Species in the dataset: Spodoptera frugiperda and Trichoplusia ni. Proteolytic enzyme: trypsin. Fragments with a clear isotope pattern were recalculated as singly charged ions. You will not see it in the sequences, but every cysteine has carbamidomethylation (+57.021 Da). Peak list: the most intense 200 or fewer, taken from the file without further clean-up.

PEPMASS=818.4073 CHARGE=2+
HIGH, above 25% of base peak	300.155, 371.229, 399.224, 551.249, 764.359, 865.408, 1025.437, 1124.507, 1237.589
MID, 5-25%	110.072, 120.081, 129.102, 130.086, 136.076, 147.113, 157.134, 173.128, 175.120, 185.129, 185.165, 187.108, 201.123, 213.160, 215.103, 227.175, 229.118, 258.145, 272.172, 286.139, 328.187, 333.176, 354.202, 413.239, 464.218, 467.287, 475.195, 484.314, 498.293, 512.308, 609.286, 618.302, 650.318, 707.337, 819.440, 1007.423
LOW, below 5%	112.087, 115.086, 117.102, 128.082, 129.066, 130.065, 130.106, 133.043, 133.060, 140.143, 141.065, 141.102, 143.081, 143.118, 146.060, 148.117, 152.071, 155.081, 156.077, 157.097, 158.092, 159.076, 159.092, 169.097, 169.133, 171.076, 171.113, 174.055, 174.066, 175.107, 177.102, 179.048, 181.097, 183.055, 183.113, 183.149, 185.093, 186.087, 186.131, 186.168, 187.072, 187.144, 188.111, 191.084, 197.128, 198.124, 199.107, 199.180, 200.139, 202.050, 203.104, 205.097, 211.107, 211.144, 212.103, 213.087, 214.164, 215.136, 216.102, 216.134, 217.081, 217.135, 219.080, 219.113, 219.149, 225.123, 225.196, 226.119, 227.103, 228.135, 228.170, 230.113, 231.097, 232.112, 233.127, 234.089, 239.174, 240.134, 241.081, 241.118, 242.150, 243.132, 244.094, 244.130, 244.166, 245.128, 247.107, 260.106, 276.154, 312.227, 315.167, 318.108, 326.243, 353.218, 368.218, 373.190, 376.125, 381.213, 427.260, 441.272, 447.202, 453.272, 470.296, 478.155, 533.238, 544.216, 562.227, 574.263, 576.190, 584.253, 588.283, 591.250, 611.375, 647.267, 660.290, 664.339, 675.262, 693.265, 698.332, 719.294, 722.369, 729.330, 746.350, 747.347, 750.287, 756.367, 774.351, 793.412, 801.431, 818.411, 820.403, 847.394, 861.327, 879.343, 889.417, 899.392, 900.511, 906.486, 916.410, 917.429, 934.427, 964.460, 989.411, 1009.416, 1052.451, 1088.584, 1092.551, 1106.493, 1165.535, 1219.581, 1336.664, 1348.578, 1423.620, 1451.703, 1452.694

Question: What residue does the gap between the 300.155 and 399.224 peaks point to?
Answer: Between the peaks lies a gap of 99.069, matching valine (V), for which the residue mass is 99.068.

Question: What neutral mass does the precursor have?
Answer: 1634.800 Da, i.e. (m/z − 1.00728) × 2.

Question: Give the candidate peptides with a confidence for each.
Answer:
* LADVLVCTGGVSMGEK: 0.99

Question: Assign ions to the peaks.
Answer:
300.155  b3+
1025.437  y10+
1124.507  y11+
551.249  y5+
399.224  b4+
371.229  a4+
764.359  y8+
1237.589  y12+
865.408  y9+
213.160  int VL
286.139  int ADV
187.108  int VS
185.129  b2+
328.187  int DVL
333.176  y3+
464.218  y4+
185.165  int VL-CO
157.134  a2+
512.308  b5+
147.113  y1+
129.102  y1-H2O+
215.103  int DV
707.337  y7+
484.314  a5+
1007.423  y10-H2O+
258.145  y2-H2O+
130.086  y1-NH3+
650.318  y6+
818.411  precursor++
133.043  Imm-C(cam)
312.227  int VLV
315.167  y3-H2O+
226.119  int GVS-H2O
533.238  y5-H2O+
847.394  y9-H2O+
260.106  int VC
276.154  y2+
381.213  b4-H2O+
187.072  int AD
1336.664  y13+
1106.493  y11-H2O+
373.190  int LVC
214.164  int VL M+1
219.080  int SM
169.097  int VS-H2O
191.084  int SM-CO
188.111  int VS M+1
1219.581  y12-H2O+
186.168  int VL-CO M+1
186.131  b2+ M+1
159.076  int TG
746.350  y8-H2O+
157.097  int GV
141.065  int TG-H2O
611.375  b6+
232.112  int VC-CO
244.130  int GVS
130.106  y1-H2O+ M+1
148.117  y1+ M+1